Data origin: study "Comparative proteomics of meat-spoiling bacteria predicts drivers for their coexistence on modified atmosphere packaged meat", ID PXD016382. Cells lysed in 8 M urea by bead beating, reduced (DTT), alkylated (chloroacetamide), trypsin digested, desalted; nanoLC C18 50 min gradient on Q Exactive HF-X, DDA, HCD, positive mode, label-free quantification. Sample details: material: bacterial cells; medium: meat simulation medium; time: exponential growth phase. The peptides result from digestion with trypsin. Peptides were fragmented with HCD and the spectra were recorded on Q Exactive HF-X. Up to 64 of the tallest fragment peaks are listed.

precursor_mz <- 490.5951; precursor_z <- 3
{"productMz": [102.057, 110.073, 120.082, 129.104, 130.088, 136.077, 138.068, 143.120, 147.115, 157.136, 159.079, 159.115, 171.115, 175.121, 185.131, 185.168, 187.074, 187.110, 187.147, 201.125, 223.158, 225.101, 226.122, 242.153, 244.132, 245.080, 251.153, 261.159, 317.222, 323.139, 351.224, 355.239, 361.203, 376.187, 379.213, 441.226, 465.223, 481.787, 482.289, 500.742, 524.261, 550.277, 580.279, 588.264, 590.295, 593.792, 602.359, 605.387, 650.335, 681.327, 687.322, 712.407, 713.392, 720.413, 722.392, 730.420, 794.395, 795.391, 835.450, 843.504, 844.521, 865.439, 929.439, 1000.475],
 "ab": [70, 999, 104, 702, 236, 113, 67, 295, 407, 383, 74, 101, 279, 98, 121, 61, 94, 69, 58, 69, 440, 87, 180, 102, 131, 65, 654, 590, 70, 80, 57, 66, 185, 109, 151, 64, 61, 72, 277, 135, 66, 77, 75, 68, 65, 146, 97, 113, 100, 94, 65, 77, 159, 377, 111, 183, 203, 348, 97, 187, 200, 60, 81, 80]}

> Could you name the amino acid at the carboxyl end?
R (arginine).

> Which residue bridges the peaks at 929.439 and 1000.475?
Between the peaks lies a gap of 71.036, matching alanine (A), for which the residue mass is 71.037.

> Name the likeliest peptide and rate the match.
{"VALSVANQVM(+15.99)HER": "99%"}

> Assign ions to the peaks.
E immonium: 102.057
H immonium: 110.073
a2: 143.120
b2: 171.115
y1: 175.121
y3: 441.226
y7++: 465.223
y8++: 500.742
y4-CH4SO: 524.261
y9++: 550.277
y4: 588.264
y10++: 593.792
y11++: 650.335
y7-CH4SO: 865.439
y7: 929.439
y8: 1000.475

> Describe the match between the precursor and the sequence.
Using the theoretical m/z of 490.5892, one obtains an error of +12.1 ppm.